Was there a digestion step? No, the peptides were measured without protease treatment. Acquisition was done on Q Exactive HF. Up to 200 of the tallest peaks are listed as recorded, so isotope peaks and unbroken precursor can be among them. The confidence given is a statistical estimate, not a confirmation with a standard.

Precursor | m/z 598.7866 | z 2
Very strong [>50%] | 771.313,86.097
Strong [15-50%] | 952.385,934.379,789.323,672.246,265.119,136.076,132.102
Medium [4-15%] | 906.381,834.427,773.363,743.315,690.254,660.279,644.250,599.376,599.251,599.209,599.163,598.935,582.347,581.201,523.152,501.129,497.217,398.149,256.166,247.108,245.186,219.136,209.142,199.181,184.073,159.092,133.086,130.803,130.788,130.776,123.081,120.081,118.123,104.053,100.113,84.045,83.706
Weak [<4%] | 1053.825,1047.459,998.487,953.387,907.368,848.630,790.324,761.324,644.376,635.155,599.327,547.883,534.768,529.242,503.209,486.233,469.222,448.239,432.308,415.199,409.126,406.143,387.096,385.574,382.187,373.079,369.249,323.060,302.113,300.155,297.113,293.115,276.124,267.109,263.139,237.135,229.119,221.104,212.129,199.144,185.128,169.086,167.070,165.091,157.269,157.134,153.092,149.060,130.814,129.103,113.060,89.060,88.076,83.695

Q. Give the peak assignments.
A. {"132.102": "y(1) +I", "245.186": "y(2) +L", "644.376": "y(5) +HVY", "293.115": "b(2) +EY", "690.254": "b(5) +MEH", "789.323": "b(6) +V", "952.385": "b(7) +Y", "406.143": "b(3)-H2O", "672.246": "b(5)-H2O", "771.313": "b(6)-H2O", "934.379": "b(7)-H2O", "1047.459": "b(8)-H2O", "265.119": "a(2)", "761.324": "a(6)", "209.142": "internal-HV-CO", "237.135": "internal-HV", "263.139": "internal-VY", "267.109": "internal-EH", "398.149": "internal-MEH", "497.217": "internal-MEHV", "529.242": "internal-EHVY", "84.045": "immonium E-H2O", "86.097": "immonium L/I", "104.053": "immonium M", "136.076": "immonium Y", "790.324": "b(6) isotope", "953.387": "b(7) isotope"}

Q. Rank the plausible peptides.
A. EYMEHVYLI (almost certain, 99%)

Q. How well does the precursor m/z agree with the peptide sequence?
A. The theoretical value, m/z 598.7864, yields a relative error of +0.3 ppm.